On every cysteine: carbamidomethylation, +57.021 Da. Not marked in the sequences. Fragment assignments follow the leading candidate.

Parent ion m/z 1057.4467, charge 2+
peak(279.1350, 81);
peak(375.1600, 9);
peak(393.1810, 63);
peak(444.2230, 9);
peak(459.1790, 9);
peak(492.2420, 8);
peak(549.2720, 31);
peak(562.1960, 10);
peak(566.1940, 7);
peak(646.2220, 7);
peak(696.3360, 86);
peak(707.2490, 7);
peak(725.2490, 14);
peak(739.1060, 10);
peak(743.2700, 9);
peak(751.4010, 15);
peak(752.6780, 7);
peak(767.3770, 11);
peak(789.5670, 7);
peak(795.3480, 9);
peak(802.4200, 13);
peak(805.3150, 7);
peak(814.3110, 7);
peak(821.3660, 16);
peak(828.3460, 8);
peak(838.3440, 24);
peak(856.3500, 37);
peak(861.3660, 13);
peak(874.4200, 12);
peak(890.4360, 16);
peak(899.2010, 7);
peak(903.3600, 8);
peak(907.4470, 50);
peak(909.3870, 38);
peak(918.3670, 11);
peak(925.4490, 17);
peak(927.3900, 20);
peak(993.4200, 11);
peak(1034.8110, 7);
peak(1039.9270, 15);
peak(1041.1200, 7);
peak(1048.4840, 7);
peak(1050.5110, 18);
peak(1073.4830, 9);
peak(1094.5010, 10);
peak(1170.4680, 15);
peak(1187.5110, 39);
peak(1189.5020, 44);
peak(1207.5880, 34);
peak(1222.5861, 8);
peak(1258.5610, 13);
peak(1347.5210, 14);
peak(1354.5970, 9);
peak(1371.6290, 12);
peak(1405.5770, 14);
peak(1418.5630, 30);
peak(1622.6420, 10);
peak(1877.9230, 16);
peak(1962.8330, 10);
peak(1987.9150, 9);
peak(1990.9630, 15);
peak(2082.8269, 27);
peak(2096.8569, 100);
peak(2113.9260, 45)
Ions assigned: y2 +PY (279.1350), y3 +N (393.1810), y4 +V (492.2420), y5 +G (549.2720), y6 +F (696.3360), y7 +A (767.3770), y9 +GT (925.4490), y11 +DM[+15.9949] (1187.5110), y12 +A (1258.5610), y13 +L (1371.6290), b7 (743.2700), b8 +L (856.3500), b9 +A (927.3900), b13 (1347.5210), b14 +A (1418.5630), b16 +FG (1622.6420), y9-H2O (907.4470), y11-NH3 (1170.4680), y13-NH3 (1354.5970), b6-H2O (562.1960), b7-H2O (725.2490), b8-H2O (838.3440), b9-H2O (909.3870)
Match: CSSASSYLADM[+15.9949]GTAFGVNPY
How sure: secure
Elemental formula: C90H132N22O33S2; Theoretical neutral mass: 2112.8769 Da; Intensity explained: 51%; Backbone bonds with an ion: 10 of 19; Precursor neutral mass: 2112.879 Da; Termini: one end was not made by the enzyme

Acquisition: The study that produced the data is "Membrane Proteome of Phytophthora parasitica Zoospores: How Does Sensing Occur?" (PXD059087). In terms of species, the sample is from Phytophthora nicotianae. Sample details: material: zoospore cell body membrane fraction; time: zoospore stage; medium: V8 liquid medium, then 2% water agar for 7 days, zoospores released in water; extract: membrane-enriched (Mem-PER), SDS-PAGE gel band in-gel tryptic digest. Protein digestion was performed with trypsin. Spectrometer: timsTOF Pro.